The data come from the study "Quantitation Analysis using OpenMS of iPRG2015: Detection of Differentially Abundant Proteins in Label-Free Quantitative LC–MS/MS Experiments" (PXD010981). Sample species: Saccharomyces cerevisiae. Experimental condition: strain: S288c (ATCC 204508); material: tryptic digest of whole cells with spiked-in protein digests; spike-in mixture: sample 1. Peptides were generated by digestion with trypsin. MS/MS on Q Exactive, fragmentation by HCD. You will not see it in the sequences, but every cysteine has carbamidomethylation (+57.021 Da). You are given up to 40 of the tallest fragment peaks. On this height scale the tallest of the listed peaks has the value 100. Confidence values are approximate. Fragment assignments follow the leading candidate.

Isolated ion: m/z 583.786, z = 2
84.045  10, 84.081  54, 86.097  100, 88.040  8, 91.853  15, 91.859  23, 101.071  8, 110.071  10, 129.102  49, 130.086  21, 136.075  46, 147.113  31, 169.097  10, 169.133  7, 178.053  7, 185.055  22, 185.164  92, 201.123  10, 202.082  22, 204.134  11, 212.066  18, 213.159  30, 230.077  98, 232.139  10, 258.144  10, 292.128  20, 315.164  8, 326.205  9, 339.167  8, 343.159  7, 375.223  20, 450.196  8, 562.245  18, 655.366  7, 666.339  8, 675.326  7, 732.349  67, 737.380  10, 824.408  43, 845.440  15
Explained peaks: 84.05 is imm. E-H2O | 84.08 is imm. K-NH3 | 86.10 is imm. L/I | 88.04 is a1 | 101.07 is imm. Q | 129.10 is y1-H2O | 130.09 is y1-NH3 | 136.08 is imm. Y | 147.11 is y1 | 201.12 is internal IS | 202.08 is a2 | 212.07 is b2-H2O | 230.08 is b2 | 258.14 is y2-H2O | 292.13 is internal YQ | 315.16 is a3 | 343.16 is b3 | 375.22 is y3 | 450.20 is internal SAYQ | 666.34 is y5 | 737.38 is y6 | 824.41 is y7
ID: DNISAYQVEK (prob. 0.99)
Chemical formula: C50H79N13O19 | Source protein: Protein SEY1 (SEY1, Q99287) | Location: 505-514 | Organism: Saccharomyces cerevisiae | Stretches of unproven order: D1-N2, Y6-Q7, V8-E9